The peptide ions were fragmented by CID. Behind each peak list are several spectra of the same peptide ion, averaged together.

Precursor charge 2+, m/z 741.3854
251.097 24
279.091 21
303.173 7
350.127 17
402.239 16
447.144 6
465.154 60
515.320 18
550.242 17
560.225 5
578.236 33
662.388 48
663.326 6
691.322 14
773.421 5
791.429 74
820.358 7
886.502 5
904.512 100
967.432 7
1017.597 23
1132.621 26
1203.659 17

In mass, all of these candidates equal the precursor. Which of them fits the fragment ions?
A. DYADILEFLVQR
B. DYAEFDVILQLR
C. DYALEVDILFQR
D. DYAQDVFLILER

A. The b and y ion matches total 16 for A, 4 for B, 7 for C and 4 for D.

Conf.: confident
Matched peaks: 251.097: a2+, 279.091: b2+, 303.173: y2+, 350.127: b3+, 402.239: y3+, 447.144: b4-H2O+, 465.154: b4+, 515.320: y4+, 550.242: a5+, 560.225: b5-H2O+, 578.236: b5+, 662.388: y5+, 663.326: a6+, 691.322: b6+, 773.421: y6-H2O+, 791.429: y6+, 820.358: b7+, 886.502: y7-H2O+, 904.512: y7+, 967.432: b8+, 1017.597: y8+, 1132.621: y9+, 1203.659: y10+